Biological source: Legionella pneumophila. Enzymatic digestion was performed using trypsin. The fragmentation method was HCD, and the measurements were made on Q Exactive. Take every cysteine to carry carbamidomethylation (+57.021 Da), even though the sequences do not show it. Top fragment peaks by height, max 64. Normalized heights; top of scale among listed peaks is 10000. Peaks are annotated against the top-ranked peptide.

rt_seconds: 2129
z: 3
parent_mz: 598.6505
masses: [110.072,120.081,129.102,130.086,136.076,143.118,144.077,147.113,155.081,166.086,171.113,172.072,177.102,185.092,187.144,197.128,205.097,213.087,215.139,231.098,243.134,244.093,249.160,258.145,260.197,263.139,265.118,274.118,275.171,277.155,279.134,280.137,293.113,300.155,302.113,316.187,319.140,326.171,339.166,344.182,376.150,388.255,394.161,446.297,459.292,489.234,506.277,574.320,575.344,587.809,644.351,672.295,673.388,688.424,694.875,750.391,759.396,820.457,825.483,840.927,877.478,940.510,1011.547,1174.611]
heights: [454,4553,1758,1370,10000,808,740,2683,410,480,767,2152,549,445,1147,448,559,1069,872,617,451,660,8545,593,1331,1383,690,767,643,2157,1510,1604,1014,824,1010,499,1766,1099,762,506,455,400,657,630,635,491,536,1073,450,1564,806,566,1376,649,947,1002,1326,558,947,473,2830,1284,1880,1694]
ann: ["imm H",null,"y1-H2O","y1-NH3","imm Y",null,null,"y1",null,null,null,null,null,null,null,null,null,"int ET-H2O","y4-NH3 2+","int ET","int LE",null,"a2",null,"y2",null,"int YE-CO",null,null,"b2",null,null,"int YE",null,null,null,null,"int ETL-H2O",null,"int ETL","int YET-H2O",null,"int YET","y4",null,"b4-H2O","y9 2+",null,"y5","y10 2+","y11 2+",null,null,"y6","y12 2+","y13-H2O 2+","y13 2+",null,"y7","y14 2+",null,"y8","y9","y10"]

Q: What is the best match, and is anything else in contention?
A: LYETLYADHLESVIK
Posterior probability: 99%
Other candidates: n/a

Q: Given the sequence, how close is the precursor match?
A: Theory gives m/z 598.6488; the error is then +2.8 ppm.

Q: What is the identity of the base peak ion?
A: The m/z 136.076 peak is imm Y, meaning the immonium ion of tyrosine.